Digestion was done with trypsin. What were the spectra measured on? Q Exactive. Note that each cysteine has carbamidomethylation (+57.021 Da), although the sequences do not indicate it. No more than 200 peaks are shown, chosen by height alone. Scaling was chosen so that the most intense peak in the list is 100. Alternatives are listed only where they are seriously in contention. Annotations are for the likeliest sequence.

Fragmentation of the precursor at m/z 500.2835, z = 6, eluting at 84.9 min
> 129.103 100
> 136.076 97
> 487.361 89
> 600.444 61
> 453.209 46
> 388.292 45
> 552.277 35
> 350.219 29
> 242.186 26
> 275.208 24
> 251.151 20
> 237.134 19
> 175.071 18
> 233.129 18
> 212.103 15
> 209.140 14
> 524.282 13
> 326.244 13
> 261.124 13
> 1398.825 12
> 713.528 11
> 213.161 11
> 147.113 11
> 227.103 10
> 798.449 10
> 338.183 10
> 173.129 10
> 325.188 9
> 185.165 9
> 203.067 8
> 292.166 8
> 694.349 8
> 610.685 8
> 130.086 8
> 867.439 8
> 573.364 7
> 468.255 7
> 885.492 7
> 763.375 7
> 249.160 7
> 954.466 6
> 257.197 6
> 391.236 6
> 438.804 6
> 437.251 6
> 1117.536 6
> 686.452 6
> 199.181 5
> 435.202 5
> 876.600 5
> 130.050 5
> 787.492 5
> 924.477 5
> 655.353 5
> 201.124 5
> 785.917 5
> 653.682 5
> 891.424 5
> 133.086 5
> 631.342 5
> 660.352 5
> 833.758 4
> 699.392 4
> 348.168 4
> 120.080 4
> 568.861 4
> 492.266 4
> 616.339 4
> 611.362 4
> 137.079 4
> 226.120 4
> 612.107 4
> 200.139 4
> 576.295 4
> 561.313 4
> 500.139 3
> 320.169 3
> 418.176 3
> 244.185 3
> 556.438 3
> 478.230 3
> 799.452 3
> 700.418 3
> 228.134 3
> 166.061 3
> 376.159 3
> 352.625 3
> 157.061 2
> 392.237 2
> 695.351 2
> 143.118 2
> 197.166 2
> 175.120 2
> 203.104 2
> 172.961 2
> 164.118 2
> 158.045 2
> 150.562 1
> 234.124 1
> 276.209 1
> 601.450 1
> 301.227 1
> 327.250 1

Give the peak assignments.
y1 +K 147.113, y2 +K 275.208, y3 +L 388.292, y4 +V 487.361, y4 2+ 244.185, y5 +I 600.444, y6 +L 713.528, y7 +Y 876.600, y7 2+ 438.804, y9 2+ +PY 568.861, y15 3+ 610.685, b2 +DS 203.067, b4 +IH 453.209, b5 +V 552.277, b7 +PN 763.375, y1-H2O 129.103, y1-NH3 130.086, y2-H2O 257.197, b4-H2O 435.202, a2 175.071, a5 524.282, int. SI-CO 173.129, int. IV-CO 185.165, int. NI-CO 200.139, int. SI 201.124, int. HV-CO 209.140, int. PN 212.103, int. IV 213.161, int. PQ 226.120, int. PE 227.103, int. NI 228.134, int. PY-CO 233.129, int. HV 237.134, int. LK 242.186, int. IH 251.151, int. PY 261.124, int. YK 292.166, int. SIH-H2O 320.169, int. PNI 325.188, int. LIV 326.244, int. SIH 338.183, int. IHV 350.219, int. SIHV 437.251, int. KPQN 468.255, int. PQNKPE 694.349, Y immonium 136.076, Y immonium isotope 137.079, y2 isotope 276.209, int. LIV isotope 327.250, y5 isotope 601.450, int. PQNKPE isotope 695.351

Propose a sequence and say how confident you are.
- DSIHVPNIYKPQNKPEPYYLIVLKK | confident

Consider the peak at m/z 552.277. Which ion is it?
The peak at m/z 552.277 comes from b5, that is, the first 5 residues (DSIHV), charge 1+.

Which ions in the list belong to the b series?
b2, b4, b5 and b7.